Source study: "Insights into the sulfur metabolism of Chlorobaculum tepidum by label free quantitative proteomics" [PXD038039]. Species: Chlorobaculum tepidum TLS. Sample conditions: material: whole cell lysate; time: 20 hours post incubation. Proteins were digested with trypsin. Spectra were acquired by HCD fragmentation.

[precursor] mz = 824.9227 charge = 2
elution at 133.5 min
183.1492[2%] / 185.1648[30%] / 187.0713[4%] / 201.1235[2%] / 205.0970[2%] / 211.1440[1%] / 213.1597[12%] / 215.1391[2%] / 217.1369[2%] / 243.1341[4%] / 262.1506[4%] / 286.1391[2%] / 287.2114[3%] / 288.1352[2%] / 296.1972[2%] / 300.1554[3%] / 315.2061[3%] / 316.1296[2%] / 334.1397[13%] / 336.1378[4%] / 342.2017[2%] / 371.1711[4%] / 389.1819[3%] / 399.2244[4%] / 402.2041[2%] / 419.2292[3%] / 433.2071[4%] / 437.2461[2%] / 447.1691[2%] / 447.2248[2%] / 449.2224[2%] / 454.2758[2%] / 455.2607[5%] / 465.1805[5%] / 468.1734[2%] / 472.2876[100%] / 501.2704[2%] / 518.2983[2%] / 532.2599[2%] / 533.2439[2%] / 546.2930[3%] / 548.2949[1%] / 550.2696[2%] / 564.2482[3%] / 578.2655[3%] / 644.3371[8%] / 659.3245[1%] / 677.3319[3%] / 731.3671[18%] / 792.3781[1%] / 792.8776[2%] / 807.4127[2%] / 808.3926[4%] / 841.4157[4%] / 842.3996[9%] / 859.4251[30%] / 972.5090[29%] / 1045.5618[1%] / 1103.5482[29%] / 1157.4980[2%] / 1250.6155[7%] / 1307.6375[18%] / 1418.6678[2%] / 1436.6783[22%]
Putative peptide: VIEGFMIQSGDPLSR
Certainty: 99%
Modified residues: none; Molecular formula: C72H117N19O23S; Calculated monoisotopic mass: 1647.8290 Da; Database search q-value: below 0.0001; Stretches of unproven order: V1-I2, G10-D11, P12-L13, S14-R15
Fragment assignments: int. PL-CO 183.1492, a2+ 185.1648, int. EG 187.0713, int. LS 201.1235, int. GF 205.0970, int. PL 211.1440, b2+ 213.1597, int. IE-CO 215.1391, int. IE 243.1341, y2+ 262.1506, int. IEG 300.1554, int. EGF-H2O 316.1296, int. EGF 334.1397, int. GFM 336.1378, b3+ 342.2017, b4+ 399.2244, int. IEGF 447.2248, int. GFMI 449.2224, y4-H2O+ 454.2758, y4-NH3+ 455.2607, int. EGFM 465.1805, y4+ 472.2876, a5+ 518.2983, b5+ 546.2930, y6+ 644.3371, b6-H2O+ 659.3245, b6+ 677.3319, y7+ 731.3671, y8-H2O+ 841.4157, y8-NH3+ 842.3996, y8+ 859.4251, y9+ 972.5090, y10+ 1103.5482, y11+ 1250.6155, y12+ 1307.6375, y13-H2O+ 1418.6678, y13+ 1436.6783